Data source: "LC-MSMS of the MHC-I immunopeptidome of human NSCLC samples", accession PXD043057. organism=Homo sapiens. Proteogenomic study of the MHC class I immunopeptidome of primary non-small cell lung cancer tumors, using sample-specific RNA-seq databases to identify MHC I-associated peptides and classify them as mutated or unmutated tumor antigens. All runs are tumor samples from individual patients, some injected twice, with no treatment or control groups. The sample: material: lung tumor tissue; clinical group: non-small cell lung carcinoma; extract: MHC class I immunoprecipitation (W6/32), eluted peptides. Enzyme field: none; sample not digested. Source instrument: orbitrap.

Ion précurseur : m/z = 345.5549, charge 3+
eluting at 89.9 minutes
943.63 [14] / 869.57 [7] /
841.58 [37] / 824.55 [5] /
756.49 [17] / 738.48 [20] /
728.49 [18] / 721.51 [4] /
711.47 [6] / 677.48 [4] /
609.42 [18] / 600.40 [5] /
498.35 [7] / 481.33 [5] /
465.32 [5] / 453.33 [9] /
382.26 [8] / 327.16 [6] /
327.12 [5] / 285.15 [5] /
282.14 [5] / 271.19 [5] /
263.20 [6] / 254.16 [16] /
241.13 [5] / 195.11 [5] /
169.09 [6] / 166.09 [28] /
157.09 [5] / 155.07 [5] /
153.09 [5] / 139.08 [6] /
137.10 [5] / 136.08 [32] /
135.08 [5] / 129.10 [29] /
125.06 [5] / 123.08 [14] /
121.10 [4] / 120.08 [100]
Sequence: RPKVKFLF
Probability correct: 99%
Elemental formula: C52H83N13O9; Monoisotopic mass: 1033.6437 Da; Precursor error: -0.8 ppm; Share of listed intensity explained: 57%; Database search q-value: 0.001; Organism: Homo sapiens; Observed mass: 1033.643 Da; Order not shown by the fragments: R1-P2
Marked peaks:
943.63 [14] ? / 869.57 [7] b7 /
841.58 [37] a7 / 824.55 [5] ? /
756.49 [17] b6 / 738.48 [20] b6-H2O /
728.49 [18] a6 / 721.51 [4] ? /
711.47 [6] ? / 677.48 [4] ? /
609.42 [18] b5 / 600.40 [5] ? /
498.35 [7] ? / 481.33 [5] b4 /
465.32 [5] ? / 453.33 [9] a4 /
382.26 [8] b3 / 327.16 [6] ? /
327.12 [5] ? / 285.15 [5] ? /
282.14 [5] ? / 271.19 [5] ? /
263.20 [6] ? / 254.16 [16] b2 /
241.13 [5] ? / 195.11 [5] ? /
169.09 [6] ? / 166.09 [28] y1 /
157.09 [5] ? / 155.07 [5] ? /
153.09 [5] ? / 139.08 [6] ? /
137.10 [5] ? / 136.08 [32] ? /
135.08 [5] ? / 129.10 [29] ? /
125.06 [5] ? / 123.08 [14] ? /
121.10 [4] ? / 120.08 [100] imm. F